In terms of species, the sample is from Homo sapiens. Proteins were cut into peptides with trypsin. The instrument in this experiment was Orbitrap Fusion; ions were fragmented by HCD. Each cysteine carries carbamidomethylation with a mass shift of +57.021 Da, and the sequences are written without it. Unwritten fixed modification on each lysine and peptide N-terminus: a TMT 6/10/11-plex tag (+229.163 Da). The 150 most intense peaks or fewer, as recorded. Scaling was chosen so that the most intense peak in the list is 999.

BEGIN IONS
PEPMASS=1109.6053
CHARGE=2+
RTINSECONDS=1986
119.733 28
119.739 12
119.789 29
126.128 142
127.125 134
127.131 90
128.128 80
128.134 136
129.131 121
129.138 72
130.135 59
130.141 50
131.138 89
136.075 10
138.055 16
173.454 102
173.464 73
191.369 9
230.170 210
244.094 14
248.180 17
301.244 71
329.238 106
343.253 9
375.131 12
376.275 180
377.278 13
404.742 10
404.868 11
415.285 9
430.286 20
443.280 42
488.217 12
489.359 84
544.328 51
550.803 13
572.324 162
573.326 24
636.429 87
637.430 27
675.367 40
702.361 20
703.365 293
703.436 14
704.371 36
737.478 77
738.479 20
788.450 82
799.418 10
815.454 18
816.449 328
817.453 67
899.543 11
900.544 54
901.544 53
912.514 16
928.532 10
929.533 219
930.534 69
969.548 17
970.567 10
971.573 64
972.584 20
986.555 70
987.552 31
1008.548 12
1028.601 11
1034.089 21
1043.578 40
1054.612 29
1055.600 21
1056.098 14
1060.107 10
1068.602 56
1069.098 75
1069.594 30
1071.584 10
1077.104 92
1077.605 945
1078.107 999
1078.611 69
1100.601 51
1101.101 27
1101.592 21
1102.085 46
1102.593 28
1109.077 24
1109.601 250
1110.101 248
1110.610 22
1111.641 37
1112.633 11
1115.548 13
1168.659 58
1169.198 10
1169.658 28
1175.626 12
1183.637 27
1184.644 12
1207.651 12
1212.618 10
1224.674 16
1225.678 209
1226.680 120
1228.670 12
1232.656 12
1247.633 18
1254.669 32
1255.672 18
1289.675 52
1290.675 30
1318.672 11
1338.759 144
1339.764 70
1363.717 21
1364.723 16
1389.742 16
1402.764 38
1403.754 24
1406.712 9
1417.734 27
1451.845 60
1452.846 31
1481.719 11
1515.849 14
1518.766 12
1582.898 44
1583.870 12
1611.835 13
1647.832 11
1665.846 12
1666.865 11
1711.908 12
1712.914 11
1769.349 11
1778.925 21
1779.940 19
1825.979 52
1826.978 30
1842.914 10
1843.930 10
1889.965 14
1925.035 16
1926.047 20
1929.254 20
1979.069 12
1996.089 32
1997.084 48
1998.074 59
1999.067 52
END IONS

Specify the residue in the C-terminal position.
K (lysine).

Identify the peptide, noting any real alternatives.
VNEMIIGGGM[Oxidation]AYTFLK (prob. 0.99)

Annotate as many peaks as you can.
1078.107	precursor-CH4SO++ 13C
1077.605	precursor-CH4SO++
816.449	b5
703.365	b4
1109.601	precursor++
1110.101	precursor++ 13C
929.533	b6
230.170	cleaved tag
1225.678	y10-CH4SO
376.275	y1
572.324	b3
1338.759	y11-CH4SO
126.128	reporter ion
128.134	reporter ion
127.125	reporter ion
129.131	reporter ion
1226.680	y10-CH4SO 13C
329.238	b1
127.131	reporter ion
131.138	reporter ion
636.429	y3
489.359	y2
788.450	a5
128.128	reporter ion
737.478	y4
129.138	reporter ion
301.244	a1
986.555	b7
1339.764	y11-CH4SO 13C
930.534	b6 13C
1078.611	precursor-CH4SO++ 13C2
817.453	b5 13C
971.573	y6
1451.845	y12-CH4SO
130.135	reporter ion
1168.659	y9-CH4SO
900.544	y5
901.544	a6
1289.675	y10
1825.979	y15-CH4SO
1100.601	b9
544.328	a3
130.141	reporter ion
443.280	b2
1043.578	b8
675.367	a4
1402.764	y11
1111.641	y8-CH4SO
704.371	b4 13C
1254.669	b11-CH4SO
987.552	b7 13C
1452.846	y12-CH4SO 13C
1826.978	y15-CH4SO 13C
1290.675	a11
1054.612	y7-CH4SO
1169.658	y9-CH4SO 13C
1417.734	b12-CH4SO
1183.637	b10-CH4SO
637.430	y3 13C
573.326	b3 13C
1110.610	precursor++ 13C2
1778.925	b15-CH4SO
738.479	y4 13C
972.584	y6 13C
1779.940	b15-CH4SO 13C
1255.672	b11-CH4SO 13C
1247.633	b10
912.514	b6-NH3
244.094	int NE
1889.965	y15
1515.849	y12
377.278	y1 13C
488.217	int NEMI
1184.644	b10-CH4SO 13C
1665.846	b14-CH4SO
375.131	int NEM
1232.656	y9
1175.626	y8
1318.672	b11
1481.719	b12
1843.930	b15 13C
136.075	Y immonium
799.418	b5-NH3
1842.914	b15
415.285	a2

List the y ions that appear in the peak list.
y1, y2, y3, y4, y5, y6, y8, y9, y10, y11, y12 and y15.

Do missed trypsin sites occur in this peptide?
Missed cleavages: none.

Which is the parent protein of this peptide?
Phosphoglycerate kinase 2 (PGK2, P07205), residues 231 to 246.